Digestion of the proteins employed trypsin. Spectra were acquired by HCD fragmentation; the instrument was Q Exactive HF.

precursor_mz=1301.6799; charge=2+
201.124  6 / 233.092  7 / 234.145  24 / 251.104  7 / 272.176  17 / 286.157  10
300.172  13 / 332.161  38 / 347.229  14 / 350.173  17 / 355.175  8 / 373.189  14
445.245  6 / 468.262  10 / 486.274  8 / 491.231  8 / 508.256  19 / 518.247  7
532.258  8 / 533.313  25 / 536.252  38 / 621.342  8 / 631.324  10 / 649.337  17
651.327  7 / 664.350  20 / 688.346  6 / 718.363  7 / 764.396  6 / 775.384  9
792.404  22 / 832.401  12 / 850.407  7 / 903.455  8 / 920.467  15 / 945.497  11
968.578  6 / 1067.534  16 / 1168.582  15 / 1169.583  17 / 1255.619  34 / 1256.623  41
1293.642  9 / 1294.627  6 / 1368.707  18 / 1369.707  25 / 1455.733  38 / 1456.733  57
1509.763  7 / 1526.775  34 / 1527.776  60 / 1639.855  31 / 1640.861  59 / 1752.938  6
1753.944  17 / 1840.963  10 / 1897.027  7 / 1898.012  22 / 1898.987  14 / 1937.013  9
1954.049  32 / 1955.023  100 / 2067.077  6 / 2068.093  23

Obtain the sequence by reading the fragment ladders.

The uncharged mass of the precursor at m/z 1301.6799 (2+) is 2601.345 Da.

The y series is read from the C-terminus and starts from water plus a proton (19.018):
y2 234.145: +215.127 = perhaps K + S (order unknown)
y3 347.229: +113.084 = L/I
y4 533.313: +186.084 = W
y5 664.350: +131.037 = M
y6 792.404: +128.054 = Q
y7 920.467: +128.063 = Q
y8 1067.534: +147.067 = F
y9 1168.582: +101.048 = T
y10 1255.619: +87.037 = S
y11 1368.707: +113.088 = L/I
y12 1455.733: +87.026 = S
y13 1526.775: +71.042 = A
y14 1639.855: +113.080 = L/I
y15 1752.938: +113.083 = L/I
y? 2067.077: +314.139 = perhaps Q + W (order unknown)
MH+ exceeds the last y ion by 535.28, corresponding to a gap, left open

Start at 1.007 (a proton) and follow the b series from the N-terminus:
b2 251.104: +250.097 = perhaps S + Y (order unknown)
b3 350.173: +99.069 = V
b4 536.252: +186.079 = W
b5 649.337: +113.085 = L/I
b? 850.407: +201.070 = perhaps N + S (order unknown)

Result: {250.097}VWL{201.070}LLASLSTFQQMWL{215.127}, incomplete where a mass is shown. L stands for leucine or isoleucine, which have the same mass.

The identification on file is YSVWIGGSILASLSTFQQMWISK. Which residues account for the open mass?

250.097 = YS (calculated 250.095)
201.070 = GGS (calculated 201.075)
215.127 = SK (calculated 215.127)
The whole peptide comes to 2601.330 Da, against 2601.345 measured.

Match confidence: confident, 99%
Ion assignments: 201.124 [internal SI], 233.092 [b_2-H2O], 234.145 [y_2], 251.104 [b_2], 272.176 [internal WI-CO], 286.157 [internal VW], 300.172 [internal WI], 332.161 [b_3-H2O], 347.229 [y_3], 350.173 [b_3], 355.175 [internal SVW-H2O], 373.189 [internal SVW], 486.274 [internal SVWI], 508.256 [a_4], 518.247 [b_4-H2O], 533.313 [y_4], 536.252 [b_4], 621.342 [a_5], 631.324 [b_5-H2O], 649.337 [b_5], 664.350 [y_5], 688.346 [b_6-H2O], 775.384 [y_6-NH3], 792.404 [y_6], 832.401 [b_8-H2O], 850.407 [b_8], 903.455 [y_7-NH3], 920.467 [y_7], 945.497 [b_9-H2O], 1067.534 [y_8], 1168.582 [y_9], 1169.583 [y_9 M+1], 1255.619 [y_10], 1256.623 [y_10 M+1], 1368.707 [y_11], 1369.707 [y_11 M+1], 1455.733 [y_12], 1456.733 [y_12 M+1], 1509.763 [y_13-NH3], 1526.775 [y_13], 1527.776 [y_13 M+1], 1639.855 [y_14], 1640.861 [y_14 M+1], 1752.938 [y_15], 1937.013 [y_18-NH3], 2067.077 [y_19]